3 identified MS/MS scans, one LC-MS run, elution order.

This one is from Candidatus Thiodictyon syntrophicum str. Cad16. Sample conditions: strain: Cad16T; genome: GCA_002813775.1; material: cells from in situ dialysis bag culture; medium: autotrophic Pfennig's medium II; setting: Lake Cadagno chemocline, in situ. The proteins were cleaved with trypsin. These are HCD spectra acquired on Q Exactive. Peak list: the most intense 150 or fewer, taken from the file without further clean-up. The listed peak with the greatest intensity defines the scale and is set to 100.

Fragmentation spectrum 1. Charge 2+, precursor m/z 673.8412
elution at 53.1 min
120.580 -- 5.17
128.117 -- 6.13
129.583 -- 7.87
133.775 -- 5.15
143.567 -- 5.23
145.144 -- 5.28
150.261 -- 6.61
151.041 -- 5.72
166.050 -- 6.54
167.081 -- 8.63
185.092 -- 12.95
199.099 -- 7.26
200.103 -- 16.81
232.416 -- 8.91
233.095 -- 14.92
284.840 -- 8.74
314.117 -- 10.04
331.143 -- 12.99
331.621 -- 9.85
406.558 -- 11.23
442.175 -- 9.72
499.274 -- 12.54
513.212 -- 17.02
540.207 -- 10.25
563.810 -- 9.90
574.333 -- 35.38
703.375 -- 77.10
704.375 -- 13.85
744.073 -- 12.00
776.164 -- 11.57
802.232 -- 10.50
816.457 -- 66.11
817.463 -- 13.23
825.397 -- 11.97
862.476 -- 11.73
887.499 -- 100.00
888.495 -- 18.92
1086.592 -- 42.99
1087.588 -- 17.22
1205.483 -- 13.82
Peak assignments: 200.103 (int AQ) | 233.095 (a(2)+) | 314.117 (b(3)-H2O+) | 331.143 (int MAQ) | 442.175 (b(4)-H2O+) | 499.274 (y(9)-H2O++) | 513.212 (b(5)-H2O+) | 574.333 (y(5)+) | 703.375 (y(6)+) | 704.375 (y(6)+ M+1) | 816.457 (y(7)+) | 817.463 (y(7)+ M+1) | 887.499 (y(8)+) | 888.495 (y(8)+ M+1) | 1086.592 (y(10)+) | 1087.588 (y(10)+ M+1)
Call: EMAQAIEAQISR
Match probability: 90%
Precursor error: +1.4 ppm

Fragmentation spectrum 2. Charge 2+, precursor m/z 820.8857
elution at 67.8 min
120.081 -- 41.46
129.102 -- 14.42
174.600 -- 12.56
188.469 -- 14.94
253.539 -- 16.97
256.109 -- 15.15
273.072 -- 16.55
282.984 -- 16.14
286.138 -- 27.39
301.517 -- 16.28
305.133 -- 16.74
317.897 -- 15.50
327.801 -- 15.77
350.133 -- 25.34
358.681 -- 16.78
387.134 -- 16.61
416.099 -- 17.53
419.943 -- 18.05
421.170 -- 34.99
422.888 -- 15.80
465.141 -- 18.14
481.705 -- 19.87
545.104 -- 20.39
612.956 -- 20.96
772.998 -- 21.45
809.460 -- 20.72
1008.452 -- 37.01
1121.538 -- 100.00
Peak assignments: 120.081 (immonium F) | 129.102 (y(1)-H2O+) | 350.133 (b(3)+) | 421.170 (b(4)+) | 1008.452 (y(8)+) | 1121.538 (y(9)+)
Call: SDFAVLGTWRDDMK
Match probability: 90%
Precursor error: -5.8 ppm

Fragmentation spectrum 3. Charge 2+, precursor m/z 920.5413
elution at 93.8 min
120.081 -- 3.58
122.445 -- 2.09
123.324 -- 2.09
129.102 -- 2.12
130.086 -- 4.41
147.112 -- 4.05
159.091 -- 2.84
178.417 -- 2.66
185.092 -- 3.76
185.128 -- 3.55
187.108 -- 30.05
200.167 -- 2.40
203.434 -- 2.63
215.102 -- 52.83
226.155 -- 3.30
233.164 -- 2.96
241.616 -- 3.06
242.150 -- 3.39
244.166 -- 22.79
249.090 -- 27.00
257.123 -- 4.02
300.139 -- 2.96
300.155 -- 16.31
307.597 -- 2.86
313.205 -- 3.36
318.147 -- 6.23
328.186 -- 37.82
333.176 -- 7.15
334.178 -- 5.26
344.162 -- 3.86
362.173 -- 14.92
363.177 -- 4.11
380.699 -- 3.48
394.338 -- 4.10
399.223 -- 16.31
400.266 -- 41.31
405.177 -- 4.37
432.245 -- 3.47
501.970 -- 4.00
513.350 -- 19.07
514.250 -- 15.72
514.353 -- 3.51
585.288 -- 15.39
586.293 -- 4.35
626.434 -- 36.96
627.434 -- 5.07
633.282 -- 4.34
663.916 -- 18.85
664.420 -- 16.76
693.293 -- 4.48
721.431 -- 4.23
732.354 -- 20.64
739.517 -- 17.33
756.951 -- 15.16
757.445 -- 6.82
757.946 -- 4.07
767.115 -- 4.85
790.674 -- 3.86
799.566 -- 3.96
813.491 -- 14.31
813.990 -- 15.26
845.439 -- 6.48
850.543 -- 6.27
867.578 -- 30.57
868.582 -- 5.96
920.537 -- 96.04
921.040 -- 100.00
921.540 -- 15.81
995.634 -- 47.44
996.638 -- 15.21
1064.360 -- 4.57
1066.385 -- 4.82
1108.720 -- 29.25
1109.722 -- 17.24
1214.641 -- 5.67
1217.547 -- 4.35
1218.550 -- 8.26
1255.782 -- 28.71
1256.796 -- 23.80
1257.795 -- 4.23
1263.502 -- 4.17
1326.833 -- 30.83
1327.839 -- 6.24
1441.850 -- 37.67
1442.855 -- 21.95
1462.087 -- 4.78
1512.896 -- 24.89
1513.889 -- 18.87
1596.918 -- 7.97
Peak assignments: 120.081 (immonium F) | 129.102 (y(1)-H2O+) | 130.086 (y(1)-NH3+) | 147.112 (y(1)+) | 185.128 (int IA) | 187.108 (a(2)+) | 215.102 (b(2)+) | 226.155 (y(2)-H2O+) | 242.150 (int LQ) | 244.166 (y(2)+) | 257.123 (int QQ) | 300.155 (int IAD) | 328.186 (b(3)+) | 399.223 (b(4)+) | 400.266 (y(3)+) | 405.177 (int ADAF) | 513.350 (y(4)+) | 514.250 (b(5)+) | 514.353 (y(4)+ M+1) | 585.288 (b(6)+) | 586.293 (b(6)+ M+1) | 626.434 (y(5)+) | 627.434 (y(5)+ M+1) | 663.916 (y(11)++) | 664.420 (y(11)++ M+1) | 721.431 (y(12)++) | 732.354 (b(7)+) | 739.517 (y(6)+) | 756.951 (y(13)++) | 813.491 (y(14)++) | 813.990 (y(14)++ M+1) | 845.439 (b(8)+) | 850.543 (y(7)-NH3+) | 867.578 (y(7)+) | 868.582 (y(7)+ M+1) | 920.537 (p++) | 921.040 (p++ M+1) | 921.540 (p++ M+2) | 995.634 (y(8)+) | 996.638 (y(8)+ M+1) | 1108.720 (y(9)+) | 1109.722 (y(9)+ M+1) | 1214.641 (b(11)+) | 1255.782 (y(10)+) | 1256.796 (y(10)+ M+1) | 1257.795 (y(10)+ M+2) | 1326.833 (y(11)+) | 1327.839 (y(11)+ M+1) | 1441.850 (y(12)+) | 1442.855 (y(12)+ M+1) | 1512.896 (y(13)+) | 1513.889 (y(13)+ M+1) | 1596.918 (b(14)+)
Call: DVIADAFLQQILLRPK
Match probability: 99%
Precursor error: +3.4 ppm